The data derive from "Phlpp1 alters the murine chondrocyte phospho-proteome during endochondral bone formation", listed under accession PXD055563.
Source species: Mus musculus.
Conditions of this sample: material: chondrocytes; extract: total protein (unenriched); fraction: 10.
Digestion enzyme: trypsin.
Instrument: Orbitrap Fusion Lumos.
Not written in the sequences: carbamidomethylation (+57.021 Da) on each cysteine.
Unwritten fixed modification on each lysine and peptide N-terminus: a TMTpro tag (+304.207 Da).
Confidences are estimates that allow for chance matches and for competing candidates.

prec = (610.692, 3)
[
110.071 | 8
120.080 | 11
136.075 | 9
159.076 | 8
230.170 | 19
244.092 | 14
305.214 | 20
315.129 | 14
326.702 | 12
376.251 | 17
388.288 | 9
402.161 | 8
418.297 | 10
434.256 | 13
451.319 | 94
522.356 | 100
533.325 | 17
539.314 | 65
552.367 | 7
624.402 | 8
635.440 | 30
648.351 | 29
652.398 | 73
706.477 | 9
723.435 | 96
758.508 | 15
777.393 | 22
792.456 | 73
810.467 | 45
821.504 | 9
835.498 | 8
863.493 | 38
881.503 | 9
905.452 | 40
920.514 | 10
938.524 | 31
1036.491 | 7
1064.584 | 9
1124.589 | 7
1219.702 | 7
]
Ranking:
1. AYIASAGADALAK: 99%
Mods: only the fixed ones | Chemical formula: C70[13C]14H138N16[15N]4O24 | Matched intensity: 76% | Bonds covered: 12 of 12 | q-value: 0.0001 | Protein match: Striatin-3 (Strn3, Q9ERG2)
Identified fragments: 522.356: y2 | 723.435: b4 | 451.319: y1 | 652.398: b3 | 792.456: b5-18 | 539.314: b2 | 810.467: b5 | 863.493: b6-18 | 938.524: b7 | 635.440: y3 | 305.214: cleaved tag | 376.251: b1 | 315.129: AGAD internal | 244.092: GAD internal | 920.514: b7-18 | 136.075: imm(Y) | 821.504: y5 | 706.477: y4 | 881.503: b6 | 159.076: AS internal | 624.402: a3 | 1124.589: b9